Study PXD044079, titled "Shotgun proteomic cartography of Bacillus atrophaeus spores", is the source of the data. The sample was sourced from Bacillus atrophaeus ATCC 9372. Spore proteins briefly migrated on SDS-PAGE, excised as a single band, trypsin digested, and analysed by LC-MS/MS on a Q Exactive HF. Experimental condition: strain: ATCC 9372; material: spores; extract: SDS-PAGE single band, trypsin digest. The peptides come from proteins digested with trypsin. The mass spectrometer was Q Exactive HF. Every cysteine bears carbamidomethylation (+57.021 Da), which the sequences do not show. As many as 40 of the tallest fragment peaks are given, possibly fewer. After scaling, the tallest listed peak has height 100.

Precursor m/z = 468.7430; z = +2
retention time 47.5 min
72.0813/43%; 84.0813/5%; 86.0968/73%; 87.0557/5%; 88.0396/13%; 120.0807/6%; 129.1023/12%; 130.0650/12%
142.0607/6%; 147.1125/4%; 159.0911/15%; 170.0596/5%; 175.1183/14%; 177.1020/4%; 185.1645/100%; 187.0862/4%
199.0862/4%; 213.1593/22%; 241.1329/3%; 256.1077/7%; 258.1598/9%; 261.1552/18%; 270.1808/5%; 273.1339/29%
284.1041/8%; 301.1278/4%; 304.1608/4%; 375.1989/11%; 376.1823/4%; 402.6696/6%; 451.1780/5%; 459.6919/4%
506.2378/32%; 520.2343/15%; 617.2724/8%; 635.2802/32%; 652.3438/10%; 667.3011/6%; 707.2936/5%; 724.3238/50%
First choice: VIGFGSDNK [secure]
Mods: none
Calculated monoisotopic mass: 935.4712 Da
Cleavages seen: 6 of 8
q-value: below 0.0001
From protein: ATP-dependent Clp protease ATP-binding subunit ClpX (clpX, A0ABM5LZN5)
Residues: 263-271
Order taken from the database: V1-I2, G5-S6
Identified fragments: V immonium = 72.0813, K-NH3 immonium = 84.0813, L/I immonium = 86.0968, N immonium = 87.0557, D immonium = 88.0396, F immonium = 120.0807, y1-H2O = 129.1023, y1 = 147.1125, a2 = 185.1645, b2 = 213.1593, y2 = 261.1552, b3 = 270.1808, internal-IGFG = 375.1989, y3 = 376.1823, y5 = 520.2343, y6 = 667.3011, y7-NH3 = 707.2936, y7 = 724.3238